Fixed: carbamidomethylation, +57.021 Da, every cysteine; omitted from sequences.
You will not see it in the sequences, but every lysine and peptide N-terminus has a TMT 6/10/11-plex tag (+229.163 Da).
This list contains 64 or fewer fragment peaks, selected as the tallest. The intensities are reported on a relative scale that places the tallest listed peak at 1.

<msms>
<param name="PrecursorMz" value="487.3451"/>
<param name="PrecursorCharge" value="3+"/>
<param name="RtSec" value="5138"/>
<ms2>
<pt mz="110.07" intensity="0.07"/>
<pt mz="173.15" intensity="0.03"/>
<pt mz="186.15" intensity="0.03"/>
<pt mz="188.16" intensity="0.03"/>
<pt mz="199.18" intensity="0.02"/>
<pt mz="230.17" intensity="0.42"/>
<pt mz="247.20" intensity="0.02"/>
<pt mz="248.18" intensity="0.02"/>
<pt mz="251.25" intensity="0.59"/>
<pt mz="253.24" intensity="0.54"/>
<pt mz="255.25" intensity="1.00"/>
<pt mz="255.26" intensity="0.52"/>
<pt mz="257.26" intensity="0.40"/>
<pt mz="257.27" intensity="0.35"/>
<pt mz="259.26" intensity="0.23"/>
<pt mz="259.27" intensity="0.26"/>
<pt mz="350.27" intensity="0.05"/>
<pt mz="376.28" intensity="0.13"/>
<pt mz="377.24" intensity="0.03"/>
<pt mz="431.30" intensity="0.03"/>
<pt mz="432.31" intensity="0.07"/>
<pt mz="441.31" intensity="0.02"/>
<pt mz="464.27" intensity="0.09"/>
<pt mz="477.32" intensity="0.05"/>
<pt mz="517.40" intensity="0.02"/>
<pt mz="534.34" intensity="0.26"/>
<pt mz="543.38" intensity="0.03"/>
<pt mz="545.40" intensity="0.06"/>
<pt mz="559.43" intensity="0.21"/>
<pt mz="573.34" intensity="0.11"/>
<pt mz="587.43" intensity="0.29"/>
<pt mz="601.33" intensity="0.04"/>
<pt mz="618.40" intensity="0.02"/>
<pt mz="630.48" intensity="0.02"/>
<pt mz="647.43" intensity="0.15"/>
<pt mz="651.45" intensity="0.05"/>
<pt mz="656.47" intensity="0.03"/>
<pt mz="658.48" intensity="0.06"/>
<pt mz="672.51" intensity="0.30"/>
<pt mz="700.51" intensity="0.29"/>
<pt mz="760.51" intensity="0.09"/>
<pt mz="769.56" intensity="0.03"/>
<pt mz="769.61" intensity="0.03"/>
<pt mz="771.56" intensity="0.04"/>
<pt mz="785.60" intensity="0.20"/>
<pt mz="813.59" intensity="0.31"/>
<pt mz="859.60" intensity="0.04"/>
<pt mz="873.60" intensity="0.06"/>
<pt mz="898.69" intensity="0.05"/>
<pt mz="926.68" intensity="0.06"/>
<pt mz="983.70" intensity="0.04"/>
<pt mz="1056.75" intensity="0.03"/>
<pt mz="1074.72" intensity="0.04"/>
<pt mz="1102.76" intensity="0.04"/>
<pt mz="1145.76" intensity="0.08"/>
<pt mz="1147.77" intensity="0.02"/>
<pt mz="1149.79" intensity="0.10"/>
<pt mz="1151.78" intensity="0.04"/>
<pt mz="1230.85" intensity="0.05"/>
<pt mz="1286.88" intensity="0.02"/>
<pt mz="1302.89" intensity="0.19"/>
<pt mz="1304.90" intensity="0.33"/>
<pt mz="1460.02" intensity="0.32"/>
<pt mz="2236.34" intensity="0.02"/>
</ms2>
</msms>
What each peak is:
376.28	y1+
477.32	y2+
534.34	y3+
647.43	y4+
760.51	y5+
873.60	y6+
587.43	b1+
700.51	b2+
813.59	b3+
926.68	b4+
983.70	b5+
559.43	a1+
672.51	a2+
785.60	a3+
898.69	a4+
1460.02	prec+
230.17	tag ion
Call: KILIGTK (high)
Theoretical neutral mass: 1459.0106 Da
Precursor mass error: +1.9 ppm
Explained intensity: 35%
Bonds covered: 6 of 6
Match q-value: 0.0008
Neutral mass: 1459.013 Da
Residues whose order the peaks leave open: none

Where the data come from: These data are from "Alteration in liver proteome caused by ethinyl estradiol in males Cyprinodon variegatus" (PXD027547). The sample under study is from Cyprinodon variegatus. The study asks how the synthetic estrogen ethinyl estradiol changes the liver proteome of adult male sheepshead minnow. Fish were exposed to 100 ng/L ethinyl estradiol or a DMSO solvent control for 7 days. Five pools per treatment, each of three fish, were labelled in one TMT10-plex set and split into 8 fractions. Conditions of this sample: run type: fraction series; material: liver; sex: male; TMT mix: 5 ethinyl estradiol 100 ng/L pools and 5 solvent control (DMSO) pools; time: 7 days exposure. Enzymatic digestion was performed using trypsin. Instrument for these spectra: LTQ Orbitrap Elite.